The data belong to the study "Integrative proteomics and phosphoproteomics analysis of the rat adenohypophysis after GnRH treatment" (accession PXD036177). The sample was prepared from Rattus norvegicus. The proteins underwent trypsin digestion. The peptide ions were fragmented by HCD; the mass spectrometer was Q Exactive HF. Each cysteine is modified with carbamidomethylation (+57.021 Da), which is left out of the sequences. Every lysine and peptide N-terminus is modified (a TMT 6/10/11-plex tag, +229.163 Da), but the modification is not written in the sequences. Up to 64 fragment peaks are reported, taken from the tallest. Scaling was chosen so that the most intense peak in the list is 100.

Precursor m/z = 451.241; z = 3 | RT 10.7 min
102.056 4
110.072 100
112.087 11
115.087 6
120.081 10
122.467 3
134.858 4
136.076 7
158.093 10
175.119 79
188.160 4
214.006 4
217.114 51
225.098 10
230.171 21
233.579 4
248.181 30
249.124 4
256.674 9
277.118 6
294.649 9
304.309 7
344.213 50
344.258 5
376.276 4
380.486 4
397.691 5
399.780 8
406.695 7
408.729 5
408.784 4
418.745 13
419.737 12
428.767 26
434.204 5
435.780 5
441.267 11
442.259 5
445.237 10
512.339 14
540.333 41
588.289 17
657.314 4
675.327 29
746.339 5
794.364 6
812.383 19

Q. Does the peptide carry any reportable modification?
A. No modifications to list.

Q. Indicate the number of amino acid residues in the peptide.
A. 9 residues long.

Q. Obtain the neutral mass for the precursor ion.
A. The calculation (m/z − 1.00728) × 3 returns 1350.701 Da.

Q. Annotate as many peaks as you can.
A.
- 175.119: y1 +R
- 588.289: y4 +HFE
- 294.649: y4++
- 675.327: y5 +S
- 812.383: y6 +H
- 406.695: y6++
- 344.213: b1 +N
- 441.267: b2 +P
- 540.333: b3 +V
- 158.093: y1-NH3
- 434.204: y3-NH3
- 217.114: y3-H2O++
- 657.314: y5-H2O
- 794.364: y6-H2O
- 397.691: y6-H2O++
- 512.339: a3
- 445.237: p-H2O+++
- 225.098: internal HS
- 249.124: internal FE-CO
- 277.118: internal FE
- 102.056: E immonium
- 110.072: H immonium
- 112.087: R-NH3 immonium
- 120.081: F immonium
- 230.171: intact tag

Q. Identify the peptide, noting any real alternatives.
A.
1) NPVHSHFER | 99%